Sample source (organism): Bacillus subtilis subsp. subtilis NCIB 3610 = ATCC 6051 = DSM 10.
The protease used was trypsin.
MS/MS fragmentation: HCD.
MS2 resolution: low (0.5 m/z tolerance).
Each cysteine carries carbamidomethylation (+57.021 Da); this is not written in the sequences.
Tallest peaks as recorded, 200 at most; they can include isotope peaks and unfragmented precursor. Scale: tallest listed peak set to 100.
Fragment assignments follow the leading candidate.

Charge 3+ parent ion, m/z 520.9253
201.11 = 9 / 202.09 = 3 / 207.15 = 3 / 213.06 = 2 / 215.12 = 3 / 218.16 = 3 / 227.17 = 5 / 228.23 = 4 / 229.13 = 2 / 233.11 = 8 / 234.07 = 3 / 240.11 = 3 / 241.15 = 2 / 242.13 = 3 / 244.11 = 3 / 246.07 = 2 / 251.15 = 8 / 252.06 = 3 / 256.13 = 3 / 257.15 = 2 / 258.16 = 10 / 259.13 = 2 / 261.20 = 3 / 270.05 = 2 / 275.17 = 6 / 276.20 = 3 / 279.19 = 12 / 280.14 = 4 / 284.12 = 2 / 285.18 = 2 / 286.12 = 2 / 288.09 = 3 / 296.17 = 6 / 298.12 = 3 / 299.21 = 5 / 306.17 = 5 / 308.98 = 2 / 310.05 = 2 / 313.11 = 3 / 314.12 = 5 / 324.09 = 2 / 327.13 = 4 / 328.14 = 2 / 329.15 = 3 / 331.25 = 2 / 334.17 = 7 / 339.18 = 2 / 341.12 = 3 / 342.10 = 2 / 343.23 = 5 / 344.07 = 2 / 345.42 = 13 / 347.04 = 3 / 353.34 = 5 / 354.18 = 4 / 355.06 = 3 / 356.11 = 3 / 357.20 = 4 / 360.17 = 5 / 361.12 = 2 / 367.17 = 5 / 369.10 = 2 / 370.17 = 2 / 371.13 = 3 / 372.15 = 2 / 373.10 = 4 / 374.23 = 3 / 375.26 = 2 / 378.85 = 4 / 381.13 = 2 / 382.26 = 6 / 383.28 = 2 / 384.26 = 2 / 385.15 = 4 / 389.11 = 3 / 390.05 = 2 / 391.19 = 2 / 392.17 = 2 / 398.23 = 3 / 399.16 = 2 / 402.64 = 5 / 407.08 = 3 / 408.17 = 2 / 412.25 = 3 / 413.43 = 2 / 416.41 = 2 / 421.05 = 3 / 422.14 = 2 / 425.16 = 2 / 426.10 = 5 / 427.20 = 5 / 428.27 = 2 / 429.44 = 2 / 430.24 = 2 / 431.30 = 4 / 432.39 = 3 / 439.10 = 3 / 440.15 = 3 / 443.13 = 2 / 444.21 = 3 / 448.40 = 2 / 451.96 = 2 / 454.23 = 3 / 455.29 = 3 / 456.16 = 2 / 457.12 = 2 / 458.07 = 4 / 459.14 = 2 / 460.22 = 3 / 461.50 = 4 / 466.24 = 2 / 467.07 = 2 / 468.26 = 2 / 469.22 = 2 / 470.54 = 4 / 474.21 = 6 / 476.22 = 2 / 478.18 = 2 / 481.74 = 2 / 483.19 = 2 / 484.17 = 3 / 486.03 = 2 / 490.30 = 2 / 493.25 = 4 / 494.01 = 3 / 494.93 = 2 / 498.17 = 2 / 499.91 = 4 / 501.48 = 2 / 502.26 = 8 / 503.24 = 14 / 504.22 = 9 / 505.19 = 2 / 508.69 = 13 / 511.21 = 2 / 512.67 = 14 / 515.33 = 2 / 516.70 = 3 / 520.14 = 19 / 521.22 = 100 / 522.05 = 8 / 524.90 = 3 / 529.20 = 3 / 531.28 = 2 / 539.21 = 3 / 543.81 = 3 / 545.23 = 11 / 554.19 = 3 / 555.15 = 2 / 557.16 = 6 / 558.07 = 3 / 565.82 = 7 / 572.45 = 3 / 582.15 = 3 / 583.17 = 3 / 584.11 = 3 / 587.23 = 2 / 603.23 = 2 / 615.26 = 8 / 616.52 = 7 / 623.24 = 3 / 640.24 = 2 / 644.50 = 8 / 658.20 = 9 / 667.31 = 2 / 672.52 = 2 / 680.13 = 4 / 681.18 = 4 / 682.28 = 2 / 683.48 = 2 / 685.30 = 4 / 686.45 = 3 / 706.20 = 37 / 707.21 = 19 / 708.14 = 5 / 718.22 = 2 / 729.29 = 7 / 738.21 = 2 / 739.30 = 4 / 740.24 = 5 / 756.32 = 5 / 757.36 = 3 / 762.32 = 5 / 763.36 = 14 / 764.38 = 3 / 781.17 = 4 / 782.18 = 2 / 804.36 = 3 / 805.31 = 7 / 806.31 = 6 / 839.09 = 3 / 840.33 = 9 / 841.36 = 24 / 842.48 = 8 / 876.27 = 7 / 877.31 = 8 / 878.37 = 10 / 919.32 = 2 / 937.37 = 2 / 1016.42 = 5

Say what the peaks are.
246.07  y2
360.17  y3
706.20  y5
805.31  y6
876.27  y7
314.12  b3
557.16  b6
685.30  b7
756.32  b8
378.85  b8++
296.17  b3-H2O
707.21  y5 M+1
757.36  b8 M+1

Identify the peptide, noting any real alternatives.
LAESGVQAVWCNAR
Certainty: 0.99
Alternative assignments: -

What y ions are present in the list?
y2, y3, y5, y6 and y7.